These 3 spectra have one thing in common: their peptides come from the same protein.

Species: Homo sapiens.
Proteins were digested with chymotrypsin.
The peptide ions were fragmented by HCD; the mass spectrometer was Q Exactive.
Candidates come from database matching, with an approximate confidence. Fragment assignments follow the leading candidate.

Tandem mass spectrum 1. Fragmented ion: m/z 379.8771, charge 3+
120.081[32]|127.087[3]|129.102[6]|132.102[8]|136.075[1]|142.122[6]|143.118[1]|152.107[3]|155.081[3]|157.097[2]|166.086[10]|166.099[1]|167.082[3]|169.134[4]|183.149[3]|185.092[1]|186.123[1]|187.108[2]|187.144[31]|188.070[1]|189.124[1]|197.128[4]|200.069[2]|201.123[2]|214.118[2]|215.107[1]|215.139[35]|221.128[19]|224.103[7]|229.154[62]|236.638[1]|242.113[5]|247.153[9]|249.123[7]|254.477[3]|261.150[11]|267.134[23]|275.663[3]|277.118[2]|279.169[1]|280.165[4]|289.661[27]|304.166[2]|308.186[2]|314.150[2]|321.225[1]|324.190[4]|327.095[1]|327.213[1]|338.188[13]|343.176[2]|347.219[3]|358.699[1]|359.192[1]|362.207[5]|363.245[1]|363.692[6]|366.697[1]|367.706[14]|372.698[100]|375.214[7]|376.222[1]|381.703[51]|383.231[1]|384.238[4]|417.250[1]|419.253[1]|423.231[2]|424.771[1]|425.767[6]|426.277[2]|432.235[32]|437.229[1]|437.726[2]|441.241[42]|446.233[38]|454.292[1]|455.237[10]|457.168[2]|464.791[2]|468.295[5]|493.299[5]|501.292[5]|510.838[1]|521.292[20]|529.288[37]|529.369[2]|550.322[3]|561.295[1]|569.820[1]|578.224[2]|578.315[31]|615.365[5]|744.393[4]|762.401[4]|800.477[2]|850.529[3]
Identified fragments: y1 (132.102) | y2 (229.154) | y3 (376.222) | b3 (327.213) | b4 (384.238) | b5 (521.292) | b5++ (261.150) | b6 (578.315) | b6++ (289.661) | b7++ (338.188) | b8 (762.401) | b8++ (381.703) | b9++ (455.237) | b2-NH3++ (127.087) | b8-H2O (744.393) | b8-H2O++ (372.698) | b9-H2O++ (446.233) | a5 (493.299) | a6 (550.322) | internal-GP (155.081) | internal-PS-CO (157.097) | internal-PS-H2O (167.082) | internal-PS (185.092) | internal-GPS-H2O (224.103) | internal-GPS (242.113) | F immonium (120.081)
Top hit: RLGGHGPSFPL
Reliability: secure

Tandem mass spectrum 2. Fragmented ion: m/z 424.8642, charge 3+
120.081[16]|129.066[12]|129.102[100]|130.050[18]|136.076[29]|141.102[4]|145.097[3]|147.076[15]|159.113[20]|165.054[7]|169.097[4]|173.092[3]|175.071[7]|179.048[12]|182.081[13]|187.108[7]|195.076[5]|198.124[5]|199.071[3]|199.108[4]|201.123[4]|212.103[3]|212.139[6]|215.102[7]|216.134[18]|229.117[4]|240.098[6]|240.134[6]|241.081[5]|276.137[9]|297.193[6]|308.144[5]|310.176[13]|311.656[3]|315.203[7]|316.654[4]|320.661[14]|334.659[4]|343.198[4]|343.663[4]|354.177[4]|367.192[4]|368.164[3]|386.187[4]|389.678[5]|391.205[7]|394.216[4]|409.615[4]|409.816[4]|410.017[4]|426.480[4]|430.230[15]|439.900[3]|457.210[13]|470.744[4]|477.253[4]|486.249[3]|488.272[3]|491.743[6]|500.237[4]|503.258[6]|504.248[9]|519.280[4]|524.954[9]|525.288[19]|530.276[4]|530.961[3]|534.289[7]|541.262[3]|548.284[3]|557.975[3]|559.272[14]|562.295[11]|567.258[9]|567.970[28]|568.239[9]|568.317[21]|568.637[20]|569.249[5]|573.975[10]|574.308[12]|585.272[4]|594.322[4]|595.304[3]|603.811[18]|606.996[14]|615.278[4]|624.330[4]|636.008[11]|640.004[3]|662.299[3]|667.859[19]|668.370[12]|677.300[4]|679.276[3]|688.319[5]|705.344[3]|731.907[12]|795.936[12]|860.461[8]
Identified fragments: y1 (182.081) | y2 (310.176) | y3 (457.210) | y4 (585.272) | b2 (216.134) | b3 (315.203) | b4 (430.230) | b5 (559.272) | b6 (688.319) | y2-NH3++ (147.076) | y4-H2O (567.258) | y4-NH3 (568.239) | b2-H2O (198.124) | b2-NH3 (199.108) | b3-H2O (297.193) | b5-H2O (541.262) | Y immonium (136.076)
Top hit: SKVDEEQM(+15.99)KY
Reliability: secure

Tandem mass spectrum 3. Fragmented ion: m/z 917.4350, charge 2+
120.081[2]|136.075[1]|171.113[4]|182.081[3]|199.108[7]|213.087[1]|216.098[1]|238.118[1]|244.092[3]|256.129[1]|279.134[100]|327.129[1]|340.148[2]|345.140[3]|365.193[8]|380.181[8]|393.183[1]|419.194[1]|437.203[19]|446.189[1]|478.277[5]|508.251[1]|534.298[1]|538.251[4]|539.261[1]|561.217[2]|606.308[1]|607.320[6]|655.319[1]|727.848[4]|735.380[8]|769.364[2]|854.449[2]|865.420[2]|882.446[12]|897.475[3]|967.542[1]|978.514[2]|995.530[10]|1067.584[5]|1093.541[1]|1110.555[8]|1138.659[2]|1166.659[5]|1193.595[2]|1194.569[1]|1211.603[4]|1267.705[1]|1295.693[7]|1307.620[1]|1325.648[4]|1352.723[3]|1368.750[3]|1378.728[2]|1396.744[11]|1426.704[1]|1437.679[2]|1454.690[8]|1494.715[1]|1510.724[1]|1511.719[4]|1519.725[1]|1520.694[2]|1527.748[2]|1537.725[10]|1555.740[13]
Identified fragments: y1 (182.081) | y2 (279.134) | y3 (380.181) | b3 (365.193) | b4 (478.277) | b5 (607.320) | b6 (735.380) | b7 (882.446) | b8 (995.530) | b9 (1110.555) | b10 (1211.603) | b10++ (606.308) | b11 (1325.648) | b12 (1454.690) | b12++ (727.848) | b13 (1555.740) | b7-NH3 (865.420) | b9-NH3 (1093.541) | b10-H2O (1193.595) | b10-NH3 (1194.569) | b13-H2O (1537.725) | b13-H2O++ (769.364) | a7 (854.449) | a8 (967.542) | a12 (1426.704) | a13 (1527.748) | internal-TP-CO (171.113) | internal-TP (199.108) | internal-TN (216.098) | internal-NE (244.092) | internal-TNE-H2O (327.129) | internal-TNE (345.140) | internal-TNET (446.189) | internal-HIEQ (508.251) | F immonium (120.081) | Y immonium (136.075)
Top hit: INHIEQFLDTNETPY
Reliability: secure

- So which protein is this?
  X-ray repair cross-complementing protein 5 (XRCC5, P13010).

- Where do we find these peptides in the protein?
  RLGGHGPSFPL (184-194), SKVDEEQMKY (324-333), INHIEQFLDTNETPY (617-631).

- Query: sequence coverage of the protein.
  Covered residues: 36/732 (5%).